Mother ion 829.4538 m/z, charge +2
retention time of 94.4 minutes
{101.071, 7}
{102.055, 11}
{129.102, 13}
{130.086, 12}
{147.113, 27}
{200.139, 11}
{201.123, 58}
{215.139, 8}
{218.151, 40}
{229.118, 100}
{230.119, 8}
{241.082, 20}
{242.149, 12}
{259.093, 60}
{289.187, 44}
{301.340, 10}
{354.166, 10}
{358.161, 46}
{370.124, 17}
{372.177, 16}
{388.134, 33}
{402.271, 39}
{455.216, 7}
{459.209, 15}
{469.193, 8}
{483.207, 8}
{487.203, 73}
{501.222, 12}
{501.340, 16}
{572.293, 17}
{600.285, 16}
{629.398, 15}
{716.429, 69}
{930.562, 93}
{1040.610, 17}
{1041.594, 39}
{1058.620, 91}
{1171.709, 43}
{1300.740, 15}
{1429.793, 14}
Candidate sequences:
1) VEEEIQTLSQVLAAK (prob. 99%)
Mods: none
Elemental formula: C72H124N18O26
Precursor error: -0.2 ppm
Protein match: Tumor protein D52 (Tpd52, Q62393)
Neutral mass: 1656.893 Da
Residues the ladder does not order: V1-E2, T7-L8
Peak annotations:
  147.113 y1
  218.151 y2
  289.187 y3
  402.271 y4
  501.340 y5
  629.398 y6
  716.429 y7
  930.562 y9
  1058.620 y10
  1171.709 y11
  1300.740 y12
  1429.793 y13
  229.118 b2
  358.161 b3
  487.203 b4
  600.285 b5
  129.102 y1-H2O
  130.086 y1-NH3
  200.139 y2-H2O
  1040.610 y10-H2O
  1041.594 y10-NH3
  469.193 b4-H2O
  201.123 a2
  459.209 a4
  572.293 a5
  215.139 internal TL
  241.082 internal EE-H2O
  242.149 internal IQ
  259.093 internal EE
  354.166 internal EEI-H2O
  370.124 internal EEE-H2O
  372.177 internal EEI
  388.134 internal EEE
  501.222 internal EEEI
  101.071 imm(Q)
  102.055 imm(E)

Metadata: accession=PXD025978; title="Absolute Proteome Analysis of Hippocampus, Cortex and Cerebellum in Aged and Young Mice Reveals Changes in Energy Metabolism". The sample is from Mus musculus. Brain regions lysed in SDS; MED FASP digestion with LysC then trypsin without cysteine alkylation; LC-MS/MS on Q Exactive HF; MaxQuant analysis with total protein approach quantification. Sample conditions: strain: C57BL/10J; extract: SDS lysate, MED FASP LysC and trypsin digest. Digestion: trypsin. Peptides were fragmented with HCD and the spectra were recorded on Q Exactive HF.